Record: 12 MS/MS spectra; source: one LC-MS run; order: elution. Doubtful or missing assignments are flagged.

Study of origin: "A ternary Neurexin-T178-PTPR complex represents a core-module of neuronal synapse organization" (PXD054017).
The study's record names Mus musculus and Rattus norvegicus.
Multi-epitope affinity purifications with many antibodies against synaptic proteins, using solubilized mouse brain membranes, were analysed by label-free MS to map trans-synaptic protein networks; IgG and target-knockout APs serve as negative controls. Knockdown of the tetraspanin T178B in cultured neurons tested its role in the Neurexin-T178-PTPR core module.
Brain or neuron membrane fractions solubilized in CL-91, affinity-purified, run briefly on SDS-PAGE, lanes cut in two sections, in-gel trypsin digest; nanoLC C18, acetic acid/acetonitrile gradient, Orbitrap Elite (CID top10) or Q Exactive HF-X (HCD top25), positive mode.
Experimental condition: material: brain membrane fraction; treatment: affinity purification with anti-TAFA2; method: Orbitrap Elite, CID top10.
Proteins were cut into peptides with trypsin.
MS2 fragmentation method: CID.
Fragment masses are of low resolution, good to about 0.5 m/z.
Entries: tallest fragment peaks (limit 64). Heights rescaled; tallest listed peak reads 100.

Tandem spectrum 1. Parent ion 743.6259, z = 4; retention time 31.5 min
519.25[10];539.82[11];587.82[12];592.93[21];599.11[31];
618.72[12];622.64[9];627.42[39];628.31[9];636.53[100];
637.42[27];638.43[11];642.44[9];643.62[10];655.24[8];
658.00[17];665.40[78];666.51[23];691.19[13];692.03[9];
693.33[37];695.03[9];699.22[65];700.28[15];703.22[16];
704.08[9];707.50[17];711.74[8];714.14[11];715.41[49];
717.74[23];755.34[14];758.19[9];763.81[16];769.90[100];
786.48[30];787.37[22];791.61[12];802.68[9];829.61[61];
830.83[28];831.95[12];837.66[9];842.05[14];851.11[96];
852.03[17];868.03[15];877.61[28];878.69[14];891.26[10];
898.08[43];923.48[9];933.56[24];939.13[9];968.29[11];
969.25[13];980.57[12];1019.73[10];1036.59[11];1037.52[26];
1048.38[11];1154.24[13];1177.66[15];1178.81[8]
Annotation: 642.44 -> y5+, 923.48 -> y8+ +HSG, 980.57 -> y9+ +G, 1037.52 -> y10+ +G, 636.53 -> y12++ +PH, 829.61 -> y16++, 898.08 -> y17++ +H, 599.11 -> y17+++, 969.25 -> y19++ +AA, 1019.73 -> y20++ +T, 1154.24 -> y23++ +PN(+0.98)G, 769.90 -> y23+++, 665.40 -> b6+, 877.61 -> b8+ +PN(+0.98), 1177.66 -> b12+, 658.00 -> b13++ +H, 851.11 -> b17++, 968.29 -> b19++ +PH, 699.22 -> y6+ or y21+++, 786.48 -> y7+ or b16++, 666.51 -> b6+ isotope, 878.69 -> b8+ isotope, 1178.81 -> b12+ isotope
Proposed peptide: RKIPAVPN(+0.98)GTAAHGEAEPHGGHSGPELQR
Confidence: 90%
PTMs: deamidation on N8 | Theoretical neutral mass: 2970.4809 Da | Matched intensity: 56% | Protein's organism: Mus musculus | Residues whose order the peaks leave open: R1-V6, P7-N8, G14-E17, P18-H19, H22-G24, P25-R29

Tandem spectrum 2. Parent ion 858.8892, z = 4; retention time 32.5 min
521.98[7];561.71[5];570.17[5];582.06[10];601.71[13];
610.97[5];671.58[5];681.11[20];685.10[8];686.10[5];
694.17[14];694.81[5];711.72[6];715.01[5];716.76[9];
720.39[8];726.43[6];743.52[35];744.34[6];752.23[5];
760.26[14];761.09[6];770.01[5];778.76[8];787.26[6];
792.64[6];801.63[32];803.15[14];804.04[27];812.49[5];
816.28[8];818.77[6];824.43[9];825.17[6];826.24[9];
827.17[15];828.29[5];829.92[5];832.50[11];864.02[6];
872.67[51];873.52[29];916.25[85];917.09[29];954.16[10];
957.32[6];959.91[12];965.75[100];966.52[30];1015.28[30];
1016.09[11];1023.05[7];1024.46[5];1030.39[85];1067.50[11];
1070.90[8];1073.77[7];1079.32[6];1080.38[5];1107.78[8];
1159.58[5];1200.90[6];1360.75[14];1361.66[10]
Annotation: 716.76 -> y13++, 760.26 -> y14++ +S, 824.43 -> y15++ +Q, 872.67 -> y16++ +P, 916.25 -> y17++ +S, 965.75 -> y18++ +V, 720.39 -> y20+++ +QV, 959.91 -> y27+++, 1030.39 -> y29+++ +PN, 801.63 -> b15++, 1015.28 -> y19++ or b9-H2O+
Proposed peptide: QSEPNSM(+15.99)DKNAGQVVSPQSAPAC(+57.02)AENKN(+0.98)DVSR
Confidence: 35%
Could also be: QSEPNSM(+15.99)DKNAGQVVSPQSAPAC(+57.02)AEN(+0.98)KNDVSR, 30%; QSEPNSM(+15.99)DKNAGQVVSPQ(+0.98)SAPAC(+57.02)AENKNDVSR, 5%
Same sequence; the site is what is uncertain.

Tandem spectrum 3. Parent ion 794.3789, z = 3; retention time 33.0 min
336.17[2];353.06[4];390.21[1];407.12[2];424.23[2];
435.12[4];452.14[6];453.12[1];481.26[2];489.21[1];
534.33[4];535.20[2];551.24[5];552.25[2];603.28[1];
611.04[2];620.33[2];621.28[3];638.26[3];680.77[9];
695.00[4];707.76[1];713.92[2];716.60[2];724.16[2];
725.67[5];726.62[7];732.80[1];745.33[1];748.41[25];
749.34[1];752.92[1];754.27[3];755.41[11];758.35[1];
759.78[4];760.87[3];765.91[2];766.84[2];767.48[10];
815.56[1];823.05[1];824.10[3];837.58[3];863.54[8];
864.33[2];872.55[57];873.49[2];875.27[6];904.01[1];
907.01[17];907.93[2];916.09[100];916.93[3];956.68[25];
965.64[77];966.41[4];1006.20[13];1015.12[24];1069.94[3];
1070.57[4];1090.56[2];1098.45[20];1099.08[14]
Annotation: no ion series assigned
Proposed peptide: no reliable match

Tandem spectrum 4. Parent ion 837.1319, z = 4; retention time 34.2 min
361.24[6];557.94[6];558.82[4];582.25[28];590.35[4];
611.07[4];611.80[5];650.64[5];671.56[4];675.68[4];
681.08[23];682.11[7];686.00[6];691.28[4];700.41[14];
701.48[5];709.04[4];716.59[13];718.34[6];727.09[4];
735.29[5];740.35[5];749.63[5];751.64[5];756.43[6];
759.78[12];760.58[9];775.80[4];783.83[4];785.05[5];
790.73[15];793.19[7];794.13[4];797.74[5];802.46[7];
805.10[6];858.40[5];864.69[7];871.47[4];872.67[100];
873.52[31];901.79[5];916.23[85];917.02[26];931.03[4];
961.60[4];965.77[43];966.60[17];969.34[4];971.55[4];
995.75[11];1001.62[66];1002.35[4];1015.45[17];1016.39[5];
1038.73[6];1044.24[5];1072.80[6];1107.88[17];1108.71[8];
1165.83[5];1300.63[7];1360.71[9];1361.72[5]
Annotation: 361.24 -> y3+ +VSR, 590.35 -> y5+ +ND, 718.34 -> y6+ +K, 961.60 -> y8+ +EN, 1360.71 -> y12+, 681.08 -> y12++, 716.59 -> y13++ +A, 759.78 -> y14++ +S, 872.67 -> y16++ +PQ, 582.25 -> y16+++, 916.23 -> y17++ +S, 965.77 -> y18++ +V, 1107.88 -> y21++ +GQV, 1001.62 -> y28+++, 700.41 -> y6-H2O+, 1015.45 -> y9-NH3+ or y19++, 701.48 -> y6-H2O+ isotope, 1361.72 -> y12+ isotope
Proposed peptide: QSEPNSMDKN(+0.98)GQVVSPQSAPAC(+57.02)AENKNDVSR
Confidence: 45%
Could also be: QSEPNSMDKNGQVVSPQ(+0.98)SAPAC(+57.02)AENKNDVSR, 20%; QSEPNSMDKNGQVVSPQSAPAC(+57.02)AEN(+0.98)KNDVSR, 15%; QSEPNSMDKNGQ(+0.98)VVSPQSAPAC(+57.02)AENKNDVSR, 5%
Same sequence; the site is what is uncertain.

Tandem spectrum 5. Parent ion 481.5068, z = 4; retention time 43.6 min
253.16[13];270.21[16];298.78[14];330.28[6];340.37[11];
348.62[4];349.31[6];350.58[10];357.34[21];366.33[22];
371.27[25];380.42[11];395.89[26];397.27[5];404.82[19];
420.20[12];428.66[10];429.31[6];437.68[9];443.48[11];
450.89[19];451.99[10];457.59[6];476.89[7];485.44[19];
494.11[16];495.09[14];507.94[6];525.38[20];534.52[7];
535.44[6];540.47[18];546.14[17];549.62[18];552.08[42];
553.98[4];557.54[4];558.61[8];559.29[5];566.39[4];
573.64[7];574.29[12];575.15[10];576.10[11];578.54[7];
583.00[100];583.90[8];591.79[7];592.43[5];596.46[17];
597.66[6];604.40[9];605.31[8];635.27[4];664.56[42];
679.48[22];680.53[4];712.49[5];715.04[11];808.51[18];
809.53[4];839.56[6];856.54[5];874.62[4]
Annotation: 397.27 -> y3+ +HLK, 679.48 -> y6+ +S(-18.01)NV, 340.37 -> y6++, 808.51 -> y7+ +E, 404.82 -> y7++, 525.38 -> y9++ +LQ, 583.00 -> y10++ +D, 664.56 -> y11++ +Y, 715.04 -> y12++ +T, 552.08 -> y14+++ +PQ, 270.21 -> b2+ +LR, 596.46 -> b5+ +PQT, 298.78 -> b5++, 380.42 -> b6++ +Y, 874.62 -> b7+ +D, 558.61 -> b9++ +LQ, 592.43 -> y5-H2O+, 349.31 -> b3-H2O+, 856.54 -> b7-H2O+, 485.44 -> b8-H2O++, 680.53 -> y6+ isotope, 809.53 -> y7+ isotope
Proposed peptide: LRPQTYDLQES(-18.01)NVHLK
Confidence: 45%
Could also be: LRPQTYDLQE(-18.01)SNVHLK, 30%
Same sequence; the site is what is uncertain.

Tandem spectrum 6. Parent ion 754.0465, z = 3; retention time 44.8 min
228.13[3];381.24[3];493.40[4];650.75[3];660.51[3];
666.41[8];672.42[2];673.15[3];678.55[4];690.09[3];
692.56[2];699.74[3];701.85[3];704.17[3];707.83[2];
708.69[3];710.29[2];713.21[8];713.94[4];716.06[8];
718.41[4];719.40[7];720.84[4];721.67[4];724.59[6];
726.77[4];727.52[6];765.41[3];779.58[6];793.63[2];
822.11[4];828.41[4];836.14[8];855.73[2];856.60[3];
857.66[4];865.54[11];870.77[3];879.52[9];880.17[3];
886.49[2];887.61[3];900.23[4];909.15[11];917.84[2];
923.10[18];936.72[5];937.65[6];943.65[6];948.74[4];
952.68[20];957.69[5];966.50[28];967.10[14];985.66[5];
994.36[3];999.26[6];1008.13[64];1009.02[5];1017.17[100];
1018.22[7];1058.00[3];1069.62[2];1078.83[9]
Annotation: 985.66 -> y8+, 765.41 -> y13++, 822.11 -> y14++ +L, 865.54 -> y15++ +S, 923.10 -> y16++ +S(+27.99), 966.50 -> y17++ +S, 1017.17 -> y18++ +T, 716.06 -> y19+++ +L, 228.13 -> b2+ +NL, 879.52 -> b16++, 1008.13 -> y18-H2O++, 828.41 -> b8-NH3+
Proposed peptide: NLTSS(+27.99)SLNDISDKPEKDQLK
Confidence: 45%
Could also be: NLTS(+27.99)SSLNDISDKPEKDQLK, 20%; NLTSSS(+27.99)LNDISDKPEKDQLK, 15%; NLT(+27.99)SSSLNDISDKPEKDQLK, 5%
Same sequence; the site is what is uncertain.

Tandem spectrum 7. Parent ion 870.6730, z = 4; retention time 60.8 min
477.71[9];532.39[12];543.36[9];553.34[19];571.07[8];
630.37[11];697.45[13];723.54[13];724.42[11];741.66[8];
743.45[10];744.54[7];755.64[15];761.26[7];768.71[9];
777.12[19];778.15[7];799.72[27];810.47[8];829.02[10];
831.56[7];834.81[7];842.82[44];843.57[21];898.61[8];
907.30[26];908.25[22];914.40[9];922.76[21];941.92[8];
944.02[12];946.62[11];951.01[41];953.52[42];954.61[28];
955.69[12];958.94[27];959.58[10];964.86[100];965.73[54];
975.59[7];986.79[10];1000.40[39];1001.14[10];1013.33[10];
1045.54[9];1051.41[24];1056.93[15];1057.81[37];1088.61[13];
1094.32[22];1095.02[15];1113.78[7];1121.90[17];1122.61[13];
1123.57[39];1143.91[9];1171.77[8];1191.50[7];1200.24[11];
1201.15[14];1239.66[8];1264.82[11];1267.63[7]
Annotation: no ion series assigned
Proposed peptide: unknown

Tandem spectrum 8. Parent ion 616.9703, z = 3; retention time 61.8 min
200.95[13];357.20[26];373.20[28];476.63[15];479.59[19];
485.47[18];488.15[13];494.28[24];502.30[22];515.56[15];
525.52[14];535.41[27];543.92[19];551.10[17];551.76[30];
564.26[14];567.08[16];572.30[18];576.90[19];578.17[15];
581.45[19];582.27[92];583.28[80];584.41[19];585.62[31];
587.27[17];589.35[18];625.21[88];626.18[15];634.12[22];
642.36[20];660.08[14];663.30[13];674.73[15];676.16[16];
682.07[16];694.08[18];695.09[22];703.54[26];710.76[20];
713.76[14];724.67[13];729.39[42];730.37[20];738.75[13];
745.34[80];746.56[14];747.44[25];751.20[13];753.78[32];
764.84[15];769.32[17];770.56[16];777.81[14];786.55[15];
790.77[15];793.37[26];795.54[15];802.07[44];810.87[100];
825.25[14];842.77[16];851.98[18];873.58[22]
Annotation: 373.20 -> y3+ +ILK, 502.30 -> y4+ +E, 745.34 -> y6+ +EN, 873.58 -> y7+ +Q, 494.28 -> y8++ +N, 551.76 -> y9++ +N(+0.98), 625.21 -> y10++ +F, 703.54 -> y12++ +GV, 753.78 -> y13++ +T, 810.87 -> y14++ +N, 747.44 -> b7+, 738.75 -> b13++, 795.54 -> b14++ +I, 851.98 -> b15++ +L, 582.27 -> b6-H2O+, 729.39 -> b7-H2O+, 674.73 -> y11++ or b12++, 730.37 -> b7-H2O+ isotope
Proposed peptide: DLNTGVFN(+0.98)NQENEILK
Confidence: 60%
Could also be: DLNTGVFNN(+0.98)QENEILK, 20%; DLNTGVFNNQ(+0.98)ENEILK, 10%; DLNTGVFNNQEN(+0.98)EILK, 5%
Same sequence; the site is what is uncertain.

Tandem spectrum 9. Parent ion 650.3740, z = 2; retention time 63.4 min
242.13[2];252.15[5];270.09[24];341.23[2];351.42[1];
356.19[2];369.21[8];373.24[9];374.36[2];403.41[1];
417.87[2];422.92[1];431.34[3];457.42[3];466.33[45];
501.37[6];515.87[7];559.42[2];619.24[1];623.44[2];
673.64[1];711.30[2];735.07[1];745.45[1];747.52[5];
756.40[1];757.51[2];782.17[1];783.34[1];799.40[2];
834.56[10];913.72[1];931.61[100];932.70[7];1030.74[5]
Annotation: 373.24 -> y3+ +PTR, 501.37 -> y4+ +K, 747.52 -> y6+ +VF, 834.56 -> y7+ +S, 931.61 -> y8+ +P, 1030.74 -> y9+ +V, 515.87 -> y9++, 270.09 -> b2+ +(+27.99)-LQ, 369.21 -> b3+ +V, 466.33 -> b4+ +P, 457.42 -> y8-H2O++, 252.15 -> b2-H2O+, 242.13 -> a2+, 374.36 -> y3+ isotope, 932.70 -> y8+ isotope
Proposed peptide: (+27.99)-LQVPSVFKPTR
Confidence: 75%

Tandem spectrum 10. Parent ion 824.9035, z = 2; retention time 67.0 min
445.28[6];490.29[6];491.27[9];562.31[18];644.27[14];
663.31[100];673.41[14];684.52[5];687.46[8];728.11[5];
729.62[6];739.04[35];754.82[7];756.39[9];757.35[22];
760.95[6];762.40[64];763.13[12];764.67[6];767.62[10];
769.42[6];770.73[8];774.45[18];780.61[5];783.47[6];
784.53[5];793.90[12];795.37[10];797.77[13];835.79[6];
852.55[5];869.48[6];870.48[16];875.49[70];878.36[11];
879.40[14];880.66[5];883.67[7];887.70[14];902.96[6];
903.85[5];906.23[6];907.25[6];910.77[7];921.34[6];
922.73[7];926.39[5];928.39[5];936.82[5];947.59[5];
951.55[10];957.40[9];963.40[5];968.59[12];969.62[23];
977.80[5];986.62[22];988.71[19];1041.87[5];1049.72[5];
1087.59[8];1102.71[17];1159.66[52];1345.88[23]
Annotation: 491.27 -> y4+, 562.31 -> y5+ +A, 663.31 -> y6+ +T, 762.40 -> y7+ +V, 875.49 -> y8+ +L, 988.71 -> y9+ +L, 1102.71 -> y10+ +N, 1159.66 -> y11+ +G, 1345.88 -> y12+ +W, 673.41 -> y12++, 739.04 -> y13++ +M, 490.29 -> b4+, 774.45 -> b7+ +GNL, 887.70 -> b8+ +L, 986.62 -> b9+ +V, 1087.59 -> b10+ +T, 644.27 -> b6-NH3+, 756.39 -> b7-H2O+, 757.35 -> b7-NH3+, 869.48 -> b8-H2O+, 870.48 -> b8-NH3+, 968.59 -> b9-H2O+, 969.62 -> b9-NH3+
Proposed peptide: TAMWGNLLVTADNS(+27.99)K
Confidence: 85%
PTMs: formylation on S14 | Theoretical neutral mass: 1647.7927 Da | Matched intensity: 68% | Residues whose order the peaks leave open: T1-A2, D12-K15

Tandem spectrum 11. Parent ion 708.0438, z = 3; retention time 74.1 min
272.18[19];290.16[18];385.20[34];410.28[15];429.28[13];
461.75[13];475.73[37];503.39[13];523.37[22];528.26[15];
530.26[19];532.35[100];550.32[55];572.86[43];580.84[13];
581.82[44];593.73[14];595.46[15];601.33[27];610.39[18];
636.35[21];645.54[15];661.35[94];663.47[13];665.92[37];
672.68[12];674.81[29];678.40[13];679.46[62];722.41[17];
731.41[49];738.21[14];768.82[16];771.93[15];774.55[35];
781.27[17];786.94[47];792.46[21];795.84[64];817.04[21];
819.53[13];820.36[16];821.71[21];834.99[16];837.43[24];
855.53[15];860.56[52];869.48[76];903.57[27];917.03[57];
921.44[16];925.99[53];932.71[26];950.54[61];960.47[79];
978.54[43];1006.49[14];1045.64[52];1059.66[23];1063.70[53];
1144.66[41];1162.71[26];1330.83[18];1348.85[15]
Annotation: no ion series assigned
Proposed peptide: unassigned

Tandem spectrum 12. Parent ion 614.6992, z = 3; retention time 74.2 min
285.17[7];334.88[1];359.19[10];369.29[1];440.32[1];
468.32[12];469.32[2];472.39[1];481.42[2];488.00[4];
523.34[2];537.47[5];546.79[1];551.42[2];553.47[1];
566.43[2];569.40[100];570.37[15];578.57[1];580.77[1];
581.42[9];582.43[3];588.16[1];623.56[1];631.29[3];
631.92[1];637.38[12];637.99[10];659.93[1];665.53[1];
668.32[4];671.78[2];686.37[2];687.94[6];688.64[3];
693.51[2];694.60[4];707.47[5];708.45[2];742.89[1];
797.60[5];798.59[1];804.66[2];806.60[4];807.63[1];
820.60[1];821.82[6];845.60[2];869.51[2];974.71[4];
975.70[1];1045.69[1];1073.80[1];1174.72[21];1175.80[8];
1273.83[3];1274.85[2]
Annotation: no ion series assigned
Proposed peptide: no confident match